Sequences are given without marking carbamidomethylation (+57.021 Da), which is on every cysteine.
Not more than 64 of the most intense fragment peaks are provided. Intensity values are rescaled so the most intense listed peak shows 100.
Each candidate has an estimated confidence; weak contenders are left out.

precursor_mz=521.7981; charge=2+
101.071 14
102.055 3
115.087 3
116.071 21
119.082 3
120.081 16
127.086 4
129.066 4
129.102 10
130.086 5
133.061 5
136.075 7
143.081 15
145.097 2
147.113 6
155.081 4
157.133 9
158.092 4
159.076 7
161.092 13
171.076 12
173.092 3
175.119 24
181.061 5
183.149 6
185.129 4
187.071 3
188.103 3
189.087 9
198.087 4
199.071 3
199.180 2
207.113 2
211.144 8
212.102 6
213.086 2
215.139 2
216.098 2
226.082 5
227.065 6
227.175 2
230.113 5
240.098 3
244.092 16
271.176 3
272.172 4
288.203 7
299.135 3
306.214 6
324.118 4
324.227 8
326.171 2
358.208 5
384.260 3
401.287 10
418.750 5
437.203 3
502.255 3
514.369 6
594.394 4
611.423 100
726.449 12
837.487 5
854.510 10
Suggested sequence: STQDPLLIR - confident, 99%
Modifications: none | Formula: C45H79N13O15 | Monoisotopic mass: 1041.5819 Da | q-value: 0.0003 | Protein: Uroporphyrinogen decarboxylase (URO-D) domain-containing protein (PTTT1_LOCUS46382, A0A8J9SEX5) | Position in protein: 55-63 | Taxon: Phaeodactylum tricornutum
Ion assignments: imm. Q 101.071, y1-NH3 158.092, a2 161.092, b2-H2O 171.076, y1 175.119, PL-CO internal 183.149, b2 189.087, LL-CO internal 199.180, PL internal 211.144, TQ-H2O internal 212.102, DP internal 213.086, QD-CO internal 216.098, LL internal 227.175, TQ internal 230.113, QD internal 244.092, y2-NH3 271.176, y2 288.203, b3-H2O 299.135, y5 2+ 306.214, PLL internal 324.227, DPL internal 326.171, y3-NH3 384.260, y3 401.287, y7-H2O 2+ 418.750, y4 514.369, y5-NH3 594.394, y5 611.423, y6 726.449, y7-NH3 837.487, y7 854.510

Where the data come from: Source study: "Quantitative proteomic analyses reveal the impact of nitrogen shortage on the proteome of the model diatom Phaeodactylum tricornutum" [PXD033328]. The material is from Phaeodactylum tricornutum. Sample conditions: strain: Pt1 CCMP2561; material: cells; time: 7 days. enzyme=trypsin. The mass spectrometer used was Q Exactive HF, with HCD as the fragmentation method.